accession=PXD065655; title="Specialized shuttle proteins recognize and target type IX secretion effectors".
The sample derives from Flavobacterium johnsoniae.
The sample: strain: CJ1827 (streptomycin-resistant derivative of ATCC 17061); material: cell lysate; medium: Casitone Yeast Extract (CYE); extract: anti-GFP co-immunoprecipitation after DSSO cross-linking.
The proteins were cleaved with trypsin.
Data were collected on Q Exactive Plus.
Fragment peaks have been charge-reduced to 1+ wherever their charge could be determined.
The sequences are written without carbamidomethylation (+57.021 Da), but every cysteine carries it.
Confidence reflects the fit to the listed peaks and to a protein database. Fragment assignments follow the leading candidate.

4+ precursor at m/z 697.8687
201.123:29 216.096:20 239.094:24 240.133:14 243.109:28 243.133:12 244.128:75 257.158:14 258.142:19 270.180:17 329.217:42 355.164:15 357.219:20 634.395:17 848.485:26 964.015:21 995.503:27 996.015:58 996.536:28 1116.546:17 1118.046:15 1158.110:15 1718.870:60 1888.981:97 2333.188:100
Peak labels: y20 at 2333.19; y16 at 1888.98; b3 at 244.13; y14 at 1718.87; a4 at 329.22; VT internal at 201.12; NQ internal at 243.11; y17++ at 995.50; y7 at 848.49; TN internal at 216.10; b4 at 357.22; y2-NH3 at 258.14; VGI internal at 270.18; y5 at 634.40; y20-H2O++ at 1158.11; y2-H2O at 257.16
Candidate sequences:
1. SVGIVTNQTGIM[Oxidation]EDKTHLVDFLVQK | 75%
2. SIGVVTNQTGIM[Oxidation]EDKTHLVDFLVQK | 10%
Different peptides fit this precursor.
Measured neutral mass: 2787.446 Da